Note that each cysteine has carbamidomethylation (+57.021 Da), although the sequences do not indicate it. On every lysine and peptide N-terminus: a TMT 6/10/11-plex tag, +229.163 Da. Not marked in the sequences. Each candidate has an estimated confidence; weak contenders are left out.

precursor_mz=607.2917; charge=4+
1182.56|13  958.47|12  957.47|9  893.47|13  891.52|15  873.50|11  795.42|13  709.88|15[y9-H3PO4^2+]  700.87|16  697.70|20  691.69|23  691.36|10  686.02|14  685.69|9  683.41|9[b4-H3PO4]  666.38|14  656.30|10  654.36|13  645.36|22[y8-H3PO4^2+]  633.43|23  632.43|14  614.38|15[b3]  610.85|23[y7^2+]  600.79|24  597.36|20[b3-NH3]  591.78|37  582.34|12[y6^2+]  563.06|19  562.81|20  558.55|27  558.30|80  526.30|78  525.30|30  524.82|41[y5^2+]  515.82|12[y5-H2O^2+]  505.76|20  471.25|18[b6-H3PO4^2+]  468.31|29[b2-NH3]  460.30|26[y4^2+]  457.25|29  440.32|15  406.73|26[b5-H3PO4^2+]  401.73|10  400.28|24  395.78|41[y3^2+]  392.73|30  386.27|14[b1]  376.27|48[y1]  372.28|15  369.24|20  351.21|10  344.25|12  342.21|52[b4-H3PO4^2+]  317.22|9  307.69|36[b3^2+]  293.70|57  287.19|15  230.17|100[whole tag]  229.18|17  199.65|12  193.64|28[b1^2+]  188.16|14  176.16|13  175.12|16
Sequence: RVES(ph)EES(ph)GDEEGKK
How sure: very strong
Lower-ranked matches: nothing close
PTMs: phosphorylation on S4 and phosphorylation on S7; Elemental formula: C86[13C]12H165N22[15N]3O41P2; Theoretical neutral mass: 2425.1384 Da; Error: -0.3 ppm; Intensity explained: 39%; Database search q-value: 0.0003; Species: Homo sapiens; Precursor neutral mass: 2425.138 Da

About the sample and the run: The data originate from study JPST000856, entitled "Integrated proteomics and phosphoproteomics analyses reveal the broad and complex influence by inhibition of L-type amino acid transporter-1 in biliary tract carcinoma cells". The analysed material came from Homo sapiens. Recorded for this sample: strain: KKU-100; material: biliary tract cancer cells; extract: IMAC phosphopeptide enrichment. Digestion protease: trypsin. The measurements were made on Q Exactive.